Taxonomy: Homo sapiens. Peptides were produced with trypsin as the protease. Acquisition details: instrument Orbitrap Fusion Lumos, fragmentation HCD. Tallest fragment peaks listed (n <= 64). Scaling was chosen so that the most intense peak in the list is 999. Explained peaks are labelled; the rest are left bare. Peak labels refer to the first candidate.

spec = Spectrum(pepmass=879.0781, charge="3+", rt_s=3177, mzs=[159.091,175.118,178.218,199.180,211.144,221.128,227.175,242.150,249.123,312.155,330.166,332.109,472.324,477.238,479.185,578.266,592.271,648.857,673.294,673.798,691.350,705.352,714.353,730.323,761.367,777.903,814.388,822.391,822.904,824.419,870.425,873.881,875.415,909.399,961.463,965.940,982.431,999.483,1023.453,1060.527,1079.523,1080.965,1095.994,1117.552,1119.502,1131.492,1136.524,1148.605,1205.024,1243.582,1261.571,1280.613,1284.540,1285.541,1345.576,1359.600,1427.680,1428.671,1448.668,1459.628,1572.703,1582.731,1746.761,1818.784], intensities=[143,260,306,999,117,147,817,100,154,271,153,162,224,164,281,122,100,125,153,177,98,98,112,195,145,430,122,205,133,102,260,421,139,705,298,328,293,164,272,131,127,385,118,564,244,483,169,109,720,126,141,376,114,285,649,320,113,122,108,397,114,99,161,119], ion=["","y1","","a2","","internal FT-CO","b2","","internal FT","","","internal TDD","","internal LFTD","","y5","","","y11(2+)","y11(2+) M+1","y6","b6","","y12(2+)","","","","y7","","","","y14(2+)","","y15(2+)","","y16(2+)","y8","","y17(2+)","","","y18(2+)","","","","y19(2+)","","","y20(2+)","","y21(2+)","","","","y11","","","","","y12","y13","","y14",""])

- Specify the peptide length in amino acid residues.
  The peptide has 22 residues.

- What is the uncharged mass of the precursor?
  With 1.00728 as the proton mass, (m/z − 1.00728) × 3 = 2634.212 Da.

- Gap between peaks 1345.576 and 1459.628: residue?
  Measured gap 114.052 versus residue mass 114.043: a match to asparagine (N).

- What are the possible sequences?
  ILFTDDIAC(+71.04)INPEHC(+57.02)MLVC(+57.02)GSR (confidence 90%)

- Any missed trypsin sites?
  Missed cleavages: none.

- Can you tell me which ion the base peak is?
  Ion: a2. m/z: 199.180. Corresponds to the first 2 residues (IL), charge 1+, minus CO.